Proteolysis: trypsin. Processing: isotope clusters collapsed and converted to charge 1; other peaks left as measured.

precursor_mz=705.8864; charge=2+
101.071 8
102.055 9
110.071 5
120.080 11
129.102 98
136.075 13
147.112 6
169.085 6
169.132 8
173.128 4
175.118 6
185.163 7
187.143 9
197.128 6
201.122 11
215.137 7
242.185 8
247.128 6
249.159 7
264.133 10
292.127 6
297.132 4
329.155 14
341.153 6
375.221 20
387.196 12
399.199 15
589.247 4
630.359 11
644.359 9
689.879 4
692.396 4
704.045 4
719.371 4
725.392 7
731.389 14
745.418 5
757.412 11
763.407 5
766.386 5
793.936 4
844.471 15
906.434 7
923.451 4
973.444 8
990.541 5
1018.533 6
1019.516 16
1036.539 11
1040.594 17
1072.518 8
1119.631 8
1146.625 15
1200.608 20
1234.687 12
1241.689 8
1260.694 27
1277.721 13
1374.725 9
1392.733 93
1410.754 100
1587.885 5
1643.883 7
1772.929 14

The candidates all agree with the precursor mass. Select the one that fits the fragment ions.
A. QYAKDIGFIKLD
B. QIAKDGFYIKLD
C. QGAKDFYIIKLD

Answer: A
Counting the matched b and y ions gives 9 for A, 5 for B and 5 for C.

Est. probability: 99%
Fragment ions:
247.128: y2
375.221: y3
692.396: y6
1119.631: y10
292.127: b2
719.371: b6
923.451: b8
1036.539: b9
1277.721: b11
589.247: b5-NH3
906.434: b8-NH3
1018.533: b9-H2O
1019.516: b9-NH3
1146.625: b10-H2O
1260.694: b11-NH3
630.359: b11-H2O^2
101.071: a1
264.133: a2
1410.754: prec
120.080: imm. F
136.075: imm. Y